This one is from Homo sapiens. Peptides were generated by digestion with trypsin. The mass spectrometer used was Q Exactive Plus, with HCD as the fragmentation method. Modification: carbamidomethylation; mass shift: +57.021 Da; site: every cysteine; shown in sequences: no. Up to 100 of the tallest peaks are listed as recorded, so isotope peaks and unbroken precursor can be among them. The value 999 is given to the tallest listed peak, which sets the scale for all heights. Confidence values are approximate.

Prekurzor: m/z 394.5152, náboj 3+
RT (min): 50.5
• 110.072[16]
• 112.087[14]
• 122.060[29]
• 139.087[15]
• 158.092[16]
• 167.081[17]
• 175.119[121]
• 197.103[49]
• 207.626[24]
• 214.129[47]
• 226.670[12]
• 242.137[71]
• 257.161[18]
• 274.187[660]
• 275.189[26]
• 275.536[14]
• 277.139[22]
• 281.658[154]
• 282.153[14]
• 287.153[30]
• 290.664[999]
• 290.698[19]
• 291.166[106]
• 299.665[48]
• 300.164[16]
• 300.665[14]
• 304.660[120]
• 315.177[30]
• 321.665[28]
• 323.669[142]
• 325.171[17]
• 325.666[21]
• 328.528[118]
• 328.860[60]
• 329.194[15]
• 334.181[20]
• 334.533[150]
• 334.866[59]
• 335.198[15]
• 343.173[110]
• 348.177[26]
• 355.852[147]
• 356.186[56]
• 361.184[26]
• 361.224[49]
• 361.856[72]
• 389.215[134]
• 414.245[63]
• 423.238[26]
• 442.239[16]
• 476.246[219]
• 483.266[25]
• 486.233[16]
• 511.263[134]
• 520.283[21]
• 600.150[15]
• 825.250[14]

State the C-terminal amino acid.
Arginine, R.

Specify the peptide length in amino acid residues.
Length: 10 residues.

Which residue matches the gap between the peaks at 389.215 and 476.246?
The step is 87.031; serine (S) has residue mass 87.032 and matches it.

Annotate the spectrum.
175.119: y1 +R; 274.187: y2 +V; 389.215: y3 +D; 476.246: y4 +S; 287.153: y5^2 +P; 214.129: b2 +GR; 343.173: b3 +E; 442.239: b4 +V; 158.092: y1-17; 257.161: y2-17; 321.665: y6-98^2; 197.103: b2-17; 511.263: b5-98; 304.660: b6-98^2; 348.177: b7-98^2; 315.177: a3; 414.245: a4; 361.856: parent-98^3; 112.087: immonium R-17; 275.189: y2 iso1

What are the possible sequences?
GREVS[Phospho]PSDVR (very strong, 99%)

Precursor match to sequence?
The theoretical m/z is 394.5152, which gives an error of 0.0 ppm.

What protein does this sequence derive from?
Protein ELYS (AHCTF1, Q8WYP5), residues 1940 to 1949.

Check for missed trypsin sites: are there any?
The number of missed sites is 1: after R2.